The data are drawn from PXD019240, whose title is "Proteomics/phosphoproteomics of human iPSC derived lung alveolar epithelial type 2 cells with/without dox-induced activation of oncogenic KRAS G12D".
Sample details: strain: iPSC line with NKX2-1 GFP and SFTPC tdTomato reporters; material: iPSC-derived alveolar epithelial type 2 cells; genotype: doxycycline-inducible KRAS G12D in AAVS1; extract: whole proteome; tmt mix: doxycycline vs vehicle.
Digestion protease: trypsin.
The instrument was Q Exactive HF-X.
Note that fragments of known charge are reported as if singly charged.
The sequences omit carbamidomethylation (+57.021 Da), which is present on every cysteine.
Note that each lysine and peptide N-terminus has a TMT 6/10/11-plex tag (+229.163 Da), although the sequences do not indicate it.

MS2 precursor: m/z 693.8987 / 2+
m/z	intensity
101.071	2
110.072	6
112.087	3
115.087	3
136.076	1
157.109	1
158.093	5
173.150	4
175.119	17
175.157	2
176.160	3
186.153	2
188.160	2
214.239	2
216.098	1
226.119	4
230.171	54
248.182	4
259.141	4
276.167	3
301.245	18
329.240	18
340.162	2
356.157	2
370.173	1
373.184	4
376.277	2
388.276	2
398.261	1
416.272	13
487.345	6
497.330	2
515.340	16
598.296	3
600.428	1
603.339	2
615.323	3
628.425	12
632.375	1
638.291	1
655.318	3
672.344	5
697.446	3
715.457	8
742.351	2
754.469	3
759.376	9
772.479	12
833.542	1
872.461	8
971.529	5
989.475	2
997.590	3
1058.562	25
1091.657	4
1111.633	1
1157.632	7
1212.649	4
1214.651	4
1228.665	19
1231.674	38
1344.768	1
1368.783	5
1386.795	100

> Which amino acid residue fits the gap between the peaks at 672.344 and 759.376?
The spacing comes out at 87.032. That corresponds to serine (S), residue mass 87.032.

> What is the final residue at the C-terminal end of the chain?
That is arginine (R).

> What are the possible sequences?
VSVISGPQNTR, high

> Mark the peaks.
1386.80 p, 230.17 cleaved tag, 1058.56 y10, 329.24 b1, 301.25 a1, 175.12 y1, 515.34 b3, 416.27 b2, 628.43 b4, 772.48 b6, 759.38 y7, 715.46 b5, 872.46 y8, 487.35 a3, 971.53 y9, 672.34 y6, 158.09 y1-NH3, 226.12 int(PQ), 259.14 y2-NH3, 373.18 y3-NH3, 598.30 y5-NH3, 754.47 b6-H2O, 112.09 Imm-R-NH3, 655.32 y6-NH3, 276.17 y2, 997.59 b8, 615.32 y5, 697.45 b5-H2O, 497.33 b3-H2O, 101.07 Imm-Q, 388.28 a2, 340.16 int(PQN), 742.35 y7-NH3, 370.17 int(SGPQ), 600.43 a4, 216.10 int(NT), 157.11 y1-H2O, 398.26 b2-H2O, 1111.63 b9

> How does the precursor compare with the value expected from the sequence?
Compared with the calculated m/z (693.8988), the error amounts to -0.1 ppm.

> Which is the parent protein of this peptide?
Zinc finger protein 292 (ZNF292, O60281), residues 1606 to 1616.

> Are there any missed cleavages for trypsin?
Count: 0.